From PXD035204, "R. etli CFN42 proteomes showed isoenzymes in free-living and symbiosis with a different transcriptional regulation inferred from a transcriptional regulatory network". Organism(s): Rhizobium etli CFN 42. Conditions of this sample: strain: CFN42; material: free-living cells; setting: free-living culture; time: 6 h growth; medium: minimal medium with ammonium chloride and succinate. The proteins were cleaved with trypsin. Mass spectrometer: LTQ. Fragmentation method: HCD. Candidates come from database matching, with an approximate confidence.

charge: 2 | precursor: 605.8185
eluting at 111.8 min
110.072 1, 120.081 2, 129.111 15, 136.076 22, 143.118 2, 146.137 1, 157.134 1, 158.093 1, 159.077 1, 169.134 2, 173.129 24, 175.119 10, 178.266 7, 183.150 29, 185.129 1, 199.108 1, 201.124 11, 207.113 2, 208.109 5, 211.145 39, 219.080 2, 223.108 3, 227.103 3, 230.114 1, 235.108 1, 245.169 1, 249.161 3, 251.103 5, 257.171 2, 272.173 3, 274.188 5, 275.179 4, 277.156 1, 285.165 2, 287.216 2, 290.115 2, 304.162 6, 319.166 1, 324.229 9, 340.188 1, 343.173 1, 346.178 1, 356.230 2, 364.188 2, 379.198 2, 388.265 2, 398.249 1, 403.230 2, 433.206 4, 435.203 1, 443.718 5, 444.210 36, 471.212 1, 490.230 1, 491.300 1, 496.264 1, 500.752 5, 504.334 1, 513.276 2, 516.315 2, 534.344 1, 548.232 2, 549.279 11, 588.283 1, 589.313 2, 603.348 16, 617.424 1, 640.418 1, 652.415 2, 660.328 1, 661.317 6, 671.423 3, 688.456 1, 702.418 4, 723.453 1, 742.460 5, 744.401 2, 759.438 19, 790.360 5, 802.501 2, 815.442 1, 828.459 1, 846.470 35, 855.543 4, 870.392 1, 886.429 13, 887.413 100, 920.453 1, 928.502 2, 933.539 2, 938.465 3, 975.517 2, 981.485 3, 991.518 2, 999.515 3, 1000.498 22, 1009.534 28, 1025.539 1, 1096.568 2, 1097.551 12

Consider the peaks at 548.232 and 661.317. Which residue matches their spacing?
It works out to 113.085, which fits leucine or isoleucine (L/I) (residue mass 113.084).

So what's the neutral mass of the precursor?
1209.622 Da, which is the difference m/z − 1.00728 multiplied by 2.

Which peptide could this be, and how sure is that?
IPLPELN[Deamidated]EER
Probability: 0.99

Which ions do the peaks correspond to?
mz,ion
175.12,y1
304.16,y2
433.21,y3
548.23,y4
661.32,y5
790.36,y6
887.41,y7
444.21,y7²⁺
1000.50,y8
500.75,y8²⁺
1097.55,y9
549.28,y9²⁺
211.15,b2
324.23,b3
158.09,y1-NH3
870.39,y7-NH3
435.20,y7-H2O²⁺
183.15,a2
199.11,int PE-CO
227.10,int PE
340.19,int LPE

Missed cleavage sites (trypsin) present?
There are none.